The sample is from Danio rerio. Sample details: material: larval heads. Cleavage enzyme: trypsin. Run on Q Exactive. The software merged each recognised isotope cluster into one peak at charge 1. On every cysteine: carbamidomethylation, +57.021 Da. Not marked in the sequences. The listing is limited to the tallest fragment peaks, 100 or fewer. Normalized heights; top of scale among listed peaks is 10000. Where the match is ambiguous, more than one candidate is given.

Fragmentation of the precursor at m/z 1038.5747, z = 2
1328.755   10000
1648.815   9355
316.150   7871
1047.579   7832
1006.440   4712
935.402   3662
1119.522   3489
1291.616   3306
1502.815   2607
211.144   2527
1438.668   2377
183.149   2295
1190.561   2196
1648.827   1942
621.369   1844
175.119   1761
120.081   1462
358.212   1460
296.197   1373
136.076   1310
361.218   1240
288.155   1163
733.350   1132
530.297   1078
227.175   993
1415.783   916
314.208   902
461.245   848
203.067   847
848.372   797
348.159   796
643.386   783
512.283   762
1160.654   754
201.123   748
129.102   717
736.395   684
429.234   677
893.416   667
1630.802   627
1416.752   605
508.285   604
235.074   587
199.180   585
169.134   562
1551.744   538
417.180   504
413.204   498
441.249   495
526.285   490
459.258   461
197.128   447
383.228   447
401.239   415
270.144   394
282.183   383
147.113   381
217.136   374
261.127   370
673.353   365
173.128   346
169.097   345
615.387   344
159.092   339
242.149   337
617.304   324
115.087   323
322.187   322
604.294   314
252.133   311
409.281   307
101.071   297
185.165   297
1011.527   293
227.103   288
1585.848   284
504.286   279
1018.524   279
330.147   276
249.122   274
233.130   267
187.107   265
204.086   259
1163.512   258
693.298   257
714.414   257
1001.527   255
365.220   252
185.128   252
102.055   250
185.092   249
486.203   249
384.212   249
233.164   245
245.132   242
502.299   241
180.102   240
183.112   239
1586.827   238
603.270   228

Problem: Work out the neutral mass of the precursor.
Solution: 2075.135 Da. Working: subtract the proton mass 1.00728 from the m/z, then multiply by 2.

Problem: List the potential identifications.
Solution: LLSLM[Oxidation]SSPALPTIDLSVFR
Confidence: very high
Other possibilities: none in contention

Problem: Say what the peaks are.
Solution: 120.081 Imm-F, 175.119 y1, 199.180 a2, 227.175 b2, 296.197 b3-H2O, 314.208 b3, 316.150 int. DLS, 322.187 y2, 330.147 int. SLM[Oxidation]-H2O, 348.159 int. SLM[Oxidation], 383.228 int. ALPT, 409.281 b4-H2O, 429.234 int. IDLS, 508.285 y4, 621.369 y5, 736.395 y6, 1047.579 y9, 1160.654 y10, 1328.755 y12, 1415.783 y13, 1502.815 y14, 1585.848 y15-CH4SO